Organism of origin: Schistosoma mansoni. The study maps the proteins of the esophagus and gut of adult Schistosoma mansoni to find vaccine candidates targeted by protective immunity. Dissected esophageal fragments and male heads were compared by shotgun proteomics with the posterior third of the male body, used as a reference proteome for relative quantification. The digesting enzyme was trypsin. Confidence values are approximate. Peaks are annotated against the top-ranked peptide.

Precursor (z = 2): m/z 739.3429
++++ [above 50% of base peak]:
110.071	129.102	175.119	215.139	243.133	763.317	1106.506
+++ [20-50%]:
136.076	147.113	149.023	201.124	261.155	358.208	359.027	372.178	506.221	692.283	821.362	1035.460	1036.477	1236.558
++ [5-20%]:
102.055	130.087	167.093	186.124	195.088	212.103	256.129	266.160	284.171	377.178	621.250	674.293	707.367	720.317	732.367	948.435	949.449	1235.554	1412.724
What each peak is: 175.119 is y1 +R, 377.178 is y3 +SD, 506.221 is y4 +E, 621.250 is y5 +D, 692.283 is y6 +A, 763.317 is y7 +A, 948.435 is y8 +K(cam), 1035.460 is y9 +S, 1106.506 is y10 +A, 1235.554 is y11 +E, 243.133 is b2 +LE, 372.178 is b3 +E, 674.293 is y12-NH3^2, 215.139 is a2, 102.055 is imm E
Rank 1: LEEASK(cam)AADESDR, probability 90%
PTMs: carbamidomethylation on K6
Theoretical neutral mass: 1476.6692 Da
Mass error: +1.4 ppm
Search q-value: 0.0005
Measured neutral mass: 1476.671 Da
Stretches of unproven order: L1-E2, S11-D12